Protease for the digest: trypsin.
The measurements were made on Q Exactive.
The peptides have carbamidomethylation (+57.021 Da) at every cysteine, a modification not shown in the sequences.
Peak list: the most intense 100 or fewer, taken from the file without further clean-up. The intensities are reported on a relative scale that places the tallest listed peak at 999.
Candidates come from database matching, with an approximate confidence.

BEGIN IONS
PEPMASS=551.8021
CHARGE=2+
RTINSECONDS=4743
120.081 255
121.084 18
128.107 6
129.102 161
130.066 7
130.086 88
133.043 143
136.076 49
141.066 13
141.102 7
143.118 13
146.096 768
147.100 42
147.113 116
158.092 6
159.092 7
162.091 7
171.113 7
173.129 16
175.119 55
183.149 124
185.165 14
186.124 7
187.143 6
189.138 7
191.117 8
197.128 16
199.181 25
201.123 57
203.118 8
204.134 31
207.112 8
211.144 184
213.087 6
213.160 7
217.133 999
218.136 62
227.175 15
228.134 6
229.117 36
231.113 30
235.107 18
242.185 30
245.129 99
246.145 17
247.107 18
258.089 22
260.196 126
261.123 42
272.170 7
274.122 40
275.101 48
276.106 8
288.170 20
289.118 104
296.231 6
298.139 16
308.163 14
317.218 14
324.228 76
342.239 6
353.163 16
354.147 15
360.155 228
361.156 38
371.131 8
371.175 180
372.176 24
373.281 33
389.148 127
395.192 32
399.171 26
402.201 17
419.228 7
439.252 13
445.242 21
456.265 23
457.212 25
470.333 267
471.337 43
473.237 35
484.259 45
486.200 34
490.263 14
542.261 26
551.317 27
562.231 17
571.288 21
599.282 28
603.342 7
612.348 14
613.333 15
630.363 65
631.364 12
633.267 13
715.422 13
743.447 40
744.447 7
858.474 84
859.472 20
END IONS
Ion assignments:
a2 217.133
y4 470.333
immonium F 120.081
b3 360.155
internal-PL 211.144
internal-LCP 371.175
y1-H2O 129.102
immonium C(cam) 133.043
internal-DLC 389.148
y2 260.196
internal-PL-CO 183.149
y1 147.113
b2 245.129
y1-NH3 130.086
y7 858.474
internal-PLL 324.228
y5 630.363
a2 isotope 218.136
internal-DL-CO 201.123
internal-LCPL 484.259
y4 isotope 471.337
internal-LC 274.122
y6 743.447
b3 isotope 361.156
internal-DL 229.117
b4 473.237
internal-DLCP 486.200
y3 373.281
y2-H2O 242.185
internal-LL-CO 199.181
internal-LCP isotope 372.176
internal-CP 258.089
a4 445.242
y7 isotope 859.472
immonium F isotope 121.084
internal-LL 227.175
y5-NH3 613.333
b5 633.267
y5 isotope 631.364
y6 isotope 744.447
Ranked matches:
  (+26)-AFDLCPLLK, probability 0.90
PTMs: an acetaldehyde adduct on the N-terminus | Mass error: +0.4 ppm | Matched intensity: 68% | Bond coverage: 7 of 8 | Measured neutral mass: 1101.590 Da | Stretches of unproven order: A1-F2